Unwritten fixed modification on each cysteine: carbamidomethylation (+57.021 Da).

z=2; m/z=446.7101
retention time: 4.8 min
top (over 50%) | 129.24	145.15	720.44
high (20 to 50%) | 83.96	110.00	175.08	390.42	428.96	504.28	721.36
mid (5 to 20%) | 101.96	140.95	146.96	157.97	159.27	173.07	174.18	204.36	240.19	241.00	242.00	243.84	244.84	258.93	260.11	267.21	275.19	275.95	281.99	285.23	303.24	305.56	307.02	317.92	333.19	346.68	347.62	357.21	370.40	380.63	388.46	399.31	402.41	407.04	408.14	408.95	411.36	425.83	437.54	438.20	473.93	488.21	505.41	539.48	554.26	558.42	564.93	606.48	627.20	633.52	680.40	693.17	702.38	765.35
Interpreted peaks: y(1) (175.08) | y(2) (303.24) | y(3) (390.42) | y(4) (504.28) | y(5) (633.52) | y(6) (720.44) | b(2) (173.07) | b(3) (260.11) | y(2)-H2O (285.23) | y(6)-H2O (702.38) | a(2) (145.15) | y(4) isotope (505.41) | y(6) isotope (721.36)
Candidate peptides:
1. TASENSQR	very high
Formula: C33H57N13O16; Theoretical neutral mass: 891.4046 Da; Bond coverage: 6 of 7; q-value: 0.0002; Measured neutral mass: 891.406 Da; Order not fixed by the main ion series: T1-A2

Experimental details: The sample material stems from Homo sapiens. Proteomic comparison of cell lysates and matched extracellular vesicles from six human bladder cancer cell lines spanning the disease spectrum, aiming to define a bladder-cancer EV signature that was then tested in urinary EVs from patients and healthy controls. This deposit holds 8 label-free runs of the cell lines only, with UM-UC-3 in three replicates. The peptides come from proteins digested with trypsin. Data were collected with HCD fragmentation on Orbitrap Eclipse. The fragment scans are low resolution (about ±0.5 m/z).